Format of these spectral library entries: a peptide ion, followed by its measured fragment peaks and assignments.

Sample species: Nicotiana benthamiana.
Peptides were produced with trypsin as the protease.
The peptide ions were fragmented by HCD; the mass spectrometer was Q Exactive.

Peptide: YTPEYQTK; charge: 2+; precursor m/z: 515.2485
- 156.113,1
- 158.092,4
- 159.091,2
- 169.097,2
- 173.092,1
- 175.086,4
- 175.119,13
- 181.096,4 [internal TP-18]
- 187.108,6
- 187.144,2
- 192.102,80
- 199.108,17 [internal TP]
- 199.181,3
- 201.124,1
- 202.086,10
- 204.135,7
- 207.080,1
- 209.093,2 [internal PE-18]
- 212.103,2 [internal QT-18]
- 215.102,2
- 215.139,1
- 219.113,2
- 223.075,5
- 226.119,2
- 227.102,21 [internal PE]
- 230.113,2 [internal QT]
- 230.150,2 [y2-18]
- 232.140,2
- 237.123,72 [a2]
- 242.151,2
- 244.129,3
- 244.165,2
- 245.078,2
- 248.161,11 [y2]
- 265.118,23 [b2]
- 265.145,2
- 271.175,5
- 275.104,2
- 288.203,75
- 292.130,5 [internal YQ]
- 294.146,2
- 301.151,2
- 303.204,3
- 304.162,3
- 338.136,2
- 341.183,1
- 343.200,3
- 358.208,6 [y3-18]
- 359.191,8 [y3-17]
- 367.144,2
- 374.189,4 [y6-18(2+)]
- 375.167,2 [internal YQT-18]
- 376.219,7 [y3]
- 383.193,89 [y6(2+)]
- 390.166,11 [internal PEY]
- 392.720,1
- 393.176,3 [internal YQT]
- 398.168,3
- 403.159,2 [internal EYQ-18]
- 407.196,5
- 412.220,3
- 416.178,2
- 421.175,2 [internal EYQ]
- 427.177,4
- 433.716,3 [y7(2+)]
- 449.166,1
- 486.259,1
- 490.231,3
- 497.236,2
- 498.303,2
- 499.291,2
- 500.213,2
- 504.244,2
- 506.246,2 [prec-18(2+)]
- 518.225,15 [internal PEYQ]
- 518.298,1
- 521.273,2 [y4-18]
- 539.283,41 [y4]
- 575.303,5
- 591.279,3
- 601.264,5
- 619.274,8 [internal PEYQT]
- 637.290,3
- 647.383,2
- 650.315,5 [y5-18]
- 665.297,2
- 668.325,30 [y5]
- 747.373,6 [y6-18]
- 748.359,4
- 754.344,1
- 765.378,100 [y6]
- 785.422,1
- 786.322,2
- 803.340,2
- 822.404,1
- 866.421,5 [y7]
- 867.436,2
- 876.414,3
- 900.450,1
- 991.419,2
Match probability: 99%

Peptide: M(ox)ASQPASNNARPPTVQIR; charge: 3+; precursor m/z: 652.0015
- 155.081,7 [b2-64]
- 157.133,2
- 159.075,1 [internal AS]
- 175.119,7 [y1]
- 186.086,1 [internal NA]
- 187.071,1
- 187.143,7
- 191.084,23 [a2]
- 197.127,1
- 198.087,1 [internal SQ-18]
- 201.122,2 [internal TV]
- 204.135,1
- 214.082,2
- 215.139,5
- 216.097,3 [internal SQ]
- 219.079,30 [b2]
- 228.133,2 [internal VQ]
- 230.114,1
- 239.093,2
- 243.134,2
- 244.164,3
- 245.077,2
- 258.145,3
- 262.119,1
- 276.154,5
- 288.100,5 [b3-18]
- 297.122,1
- 298.176,1 [internal PTV]
- 305.128,2
- 306.111,5 [b3]
- 323.138,3
- 335.130,1
- 355.067,3
- 355.164,1
- 356.066,1
- 359.026,4
- 360.193,1
- 370.171,2 [b4-64]
- 377.143,1
- 391.182,2
- 416.159,4 [b4-18]
- 430.087,1
- 434.171,3 [b4]
- 483.795,2 [y8(2+)]
- 507.616,6
- 519.313,1 [y9(2+)]
- 538.249,3
- 544.295,3
- 555.289,2
- 576.339,3 [y10(2+)]
- 588.294,2
- 589.367,1
- 606.656,2
- 609.286,13
- 617.310,1
- 618.302,2
- 619.816,3
- 624.992,2
- 631.343,1
- 633.353,3 [y11(2+)]
- 634.290,2
- 635.261,9
- 642.395,2
- 658.338,2
- 659.350,2
- 676.871,7 [y12(2+)]
- 692.325,2
- 703.881,2 [y13-17(2+)]
- 711.351,2
- 712.388,7 [y13(2+)]
- 715.363,2
- 751.910,2 [y14-18(2+)]
- 752.412,6
- 760.391,1
- 760.916,100 [y14(2+)]
- 791.387,2
- 807.932,1
- 810.475,7 [y7]
- 816.441,6
- 816.932,5
- 818.418,2
- 822.390,2
- 824.948,20 [y15(2+)]
- 846.401,3
- 847.394,1
- 859.458,3 [y16-18(2+)]
- 859.958,6 [y16-18(2+) 13C]
- 860.447,4
- 868.462,35 [y16(2+)]
- 873.453,1
- 900.455,2
- 903.979,5 [y17(2+)]
- 904.482,9 [y17(2+) 13C]
- 906.448,3
- 908.970,5
- 959.473,3
- 1005.524,2
- 1065.538,2
- 1088.517,5
- 1103.531,1
Match probability: 99%

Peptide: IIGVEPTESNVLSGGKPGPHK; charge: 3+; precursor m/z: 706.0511
- 155.081,5 [internal PG]
- 157.097,16 [internal GV]
- 171.113,16 [internal IG]
- 172.076,17
- 175.119,20
- 199.181,85 [a2]
- 227.175,32 [b2]
- 228.135,10
- 270.181,6 [internal IGV]
- 283.177,10 [internal GKP]
- 284.198,34 [b3]
- 286.142,8 [internal GVE]
- 288.135,6
- 310.140,5 [internal EPT-18]
- 328.152,7 [internal EPT]
- 355.271,13 [a4]
- 360.236,6
- 383.266,6 [b4]
- 399.224,14 [internal IGVE]
- 463.231,19
- 491.761,5
- 505.236,18
- 512.307,6 [b5]
- 512.765,22
- 531.260,7
- 535.300,40 [y5]
- 546.339,7
- 548.285,12
- 554.269,8
- 576.794,9
- 580.799,6
- 589.800,24
- 592.268,46
- 595.291,6
- 613.285,6
- 619.632,7
- 620.310,7
- 621.305,7
- 625.321,8
- 625.630,17
- 625.974,16
- 628.291,12 [internal PTESNV]
- 639.338,9
- 642.323,8
- 654.304,5
- 678.309,7
- 679.310,12
- 686.322,82
- 697.340,8
- 698.331,22
- 699.999,6
- 700.341,10
- 703.880,6 [y14(2+)]
- 720.416,7 [y7]
- 723.303,14
- 724.330,9
- 728.346,7
- 728.854,7
- 739.346,10
- 754.399,7 [y15(2+)]
- 763.869,6
- 777.440,24 [y8]
- 780.329,71
- 793.921,8 [y16-18(2+)]
- 794.417,16 [y16-17(2+)]
- 796.867,9
- 801.388,14
- 802.923,100 [y16(2+)]
- 807.384,10
- 828.415,5
- 850.902,16
- 851.370,97
- 858.440,28 [y17-18(2+)]
- 864.468,53 [y9]
- 867.447,24 [y17(2+)]
- 872.420,11
- 879.418,13
- 889.421,5
- 936.476,7 [y19-18(2+)]
- 936.984,9 [y19-17(2+)]
- 944.938,9
- 945.492,55 [y19(2+)]
- 950.437,17
- 973.451,5
- 973.946,9
- 977.553,51 [y10]
- 980.447,9
- 981.945,6
- 1002.045,6
- 1008.965,5
- 1029.506,6
- 1035.525,8
- 1040.517,6 [b10]
- 1076.626,11 [y11]
- 1107.529,7
- 1127.541,12
- 1190.663,10 [y12]
- 1277.700,20 [y13]
- 1406.763,6
- 1604.843,8 [y16]
Match probability: 99%

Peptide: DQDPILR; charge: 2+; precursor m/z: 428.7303
- 155.081,2
- 157.133,1
- 158.091,3 [y1-17]
- 159.075,1
- 159.113,5
- 167.055,15
- 169.096,2
- 169.132,2
- 171.112,2
- 175.119,11 [y1]
- 183.148,3
- 185.091,1
- 185.164,4
- 187.107,1
- 187.143,1
- 197.128,2
- 199.070,1
- 201.122,2
- 202.082,1
- 204.133,2
- 208.953,6
- 209.054,2
- 211.144,3
- 215.113,2
- 215.138,2
- 225.043,3
- 226.082,1 [b2-18]
- 227.066,4 [b2-17]
- 240.133,1
- 242.147,1
- 244.092,6 [b2]
- 244.165,2
- 246.181,1
- 249.672,2 [y4(2+)]
- 255.146,1
- 260.197,2
- 271.175,2 [y2-17]
- 272.172,1
- 282.072,3
- 284.171,2
- 288.202,4 [y2]
- 303.203,1
- 318.921,1
- 324.082,2
- 324.987,2
- 341.016,7
- 342.092,2 [b3-17]
- 342.997,4
- 359.028,100
- 359.121,2 [b3]
- 367.208,2
- 385.219,2
- 389.185,1
- 401.218,2
- 401.287,2 [y3]
- 411.233,3
- 447.189,2
- 498.339,31 [y4]
- 500.334,1
- 508.280,1
- 510.266,2
- 528.318,1
- 529.317,3
- 574.354,2
- 588.369,1
- 596.350,1
- 613.367,11 [y5]
- 632.331,1
- 645.379,7
- 646.360,1
- 664.292,1
- 685.386,2
- 724.395,2 [y6-17]
- 729.446,1
- 744.326,2
- 744.446,1
- 745.397,1
- 751.406,1
Match probability: 99%